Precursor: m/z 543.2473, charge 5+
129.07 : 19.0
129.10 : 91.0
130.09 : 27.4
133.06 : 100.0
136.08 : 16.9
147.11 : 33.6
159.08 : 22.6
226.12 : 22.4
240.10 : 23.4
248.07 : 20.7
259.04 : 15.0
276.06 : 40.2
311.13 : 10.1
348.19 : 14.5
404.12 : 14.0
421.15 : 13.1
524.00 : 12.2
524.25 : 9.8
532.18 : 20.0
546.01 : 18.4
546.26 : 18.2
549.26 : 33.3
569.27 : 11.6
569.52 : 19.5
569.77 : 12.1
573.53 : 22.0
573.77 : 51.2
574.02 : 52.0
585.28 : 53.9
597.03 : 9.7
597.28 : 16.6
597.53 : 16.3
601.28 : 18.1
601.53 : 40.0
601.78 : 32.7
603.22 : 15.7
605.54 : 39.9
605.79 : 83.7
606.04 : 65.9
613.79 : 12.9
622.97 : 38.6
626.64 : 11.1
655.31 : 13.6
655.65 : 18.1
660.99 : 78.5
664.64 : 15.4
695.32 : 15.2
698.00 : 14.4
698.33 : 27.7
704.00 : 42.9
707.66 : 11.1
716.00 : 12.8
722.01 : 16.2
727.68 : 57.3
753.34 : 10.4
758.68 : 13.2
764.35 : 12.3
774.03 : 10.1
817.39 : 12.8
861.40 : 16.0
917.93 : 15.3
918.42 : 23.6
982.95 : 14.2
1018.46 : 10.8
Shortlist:
- DC(+57.02)QQAENLARHYETRYAEESNK (0.99)
Mods: carbamidomethylation on C2
Molecular formula: C111H170N36O42S
Error: +0.3 ppm
Matched intensity: 38%
Backbone bonds with an ion: 13 of 21
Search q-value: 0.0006
Precursor neutral mass: 2711.200 Da
Order taken from the database: D1-C2, A9-H11, T14-Y16, A17-E19, S20-N21
Matched peaks:
- y1-H2O, 129.10
- y1-NH3, 130.09
- immonium Y, 136.08
- y1, 147.11
- a2, 248.07
- b2, 276.06
- y3, 348.19
- b3, 404.12
- b4, 532.18
- y9++, 549.26
- y14+++, 585.28
- b5, 603.22
- y10++, 613.79
- y15+++, 622.97
- y16+++, 660.99
- y11++, 695.32
- y17+++, 704.00
- y18+++, 727.68
- b16++, 1018.46

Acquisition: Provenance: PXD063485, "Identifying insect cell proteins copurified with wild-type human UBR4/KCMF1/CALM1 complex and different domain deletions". Organism(s): Trichoplusia ni. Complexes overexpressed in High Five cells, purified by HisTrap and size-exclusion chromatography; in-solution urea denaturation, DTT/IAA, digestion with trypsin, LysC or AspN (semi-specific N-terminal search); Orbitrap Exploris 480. Sample details: strain: High Five cells; material: purified recombinant human UBR4/KCMF1/CALM1 complex with copurified insect proteins; extract: HisTrap affinity and size-exclusion purification. Proteins were subjected to digestion with trypsin. Mass spectrometer: Orbitrap Exploris 480. Fragmentation method: HCD.